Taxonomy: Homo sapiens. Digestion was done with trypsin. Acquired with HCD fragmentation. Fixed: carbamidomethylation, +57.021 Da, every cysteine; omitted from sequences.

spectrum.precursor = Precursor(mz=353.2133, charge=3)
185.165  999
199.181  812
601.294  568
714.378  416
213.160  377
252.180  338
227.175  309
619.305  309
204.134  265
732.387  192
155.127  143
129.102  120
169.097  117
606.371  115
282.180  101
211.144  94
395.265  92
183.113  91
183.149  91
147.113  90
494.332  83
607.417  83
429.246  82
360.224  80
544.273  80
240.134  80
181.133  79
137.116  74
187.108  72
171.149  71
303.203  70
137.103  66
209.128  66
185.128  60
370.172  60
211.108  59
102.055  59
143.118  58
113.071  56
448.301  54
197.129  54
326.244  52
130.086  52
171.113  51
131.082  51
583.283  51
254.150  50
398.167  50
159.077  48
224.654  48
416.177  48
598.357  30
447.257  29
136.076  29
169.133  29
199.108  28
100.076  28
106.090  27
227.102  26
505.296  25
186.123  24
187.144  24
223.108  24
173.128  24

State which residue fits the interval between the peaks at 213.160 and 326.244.
Peak-to-peak difference 113.084; matches leucine or isoleucine (L/I), residue mass 113.084.

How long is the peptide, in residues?
11 residues.

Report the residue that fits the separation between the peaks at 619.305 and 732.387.
The interval measures 113.082 and matches leucine or isoleucine (L/I), residue mass 113.084.

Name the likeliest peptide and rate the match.
VIILGDSGVGK
Conf.: very strong

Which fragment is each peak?
129.102 is y1-H2O, 130.086 is y1-NH3, 143.118 is LG-CO internal, 147.113 is y1, 171.113 is LG internal, 185.165 is a2, 186.123 is y2-H2O, 187.108 is y2-NH3, 199.181 is II-CO internal, 204.134 is y2, 213.160 is b2, 227.175 is II internal, 303.203 is y3, 326.244 is b3, 360.224 is y4, 429.246 is y5-H2O, 447.257 is y5, 544.273 is y6-H2O, 601.294 is y7-H2O, 619.305 is y7, 714.378 is y8-H2O, 732.387 is y8

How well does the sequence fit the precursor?
Compared with the calculated m/z (353.2132), the error amounts to +0.2 ppm.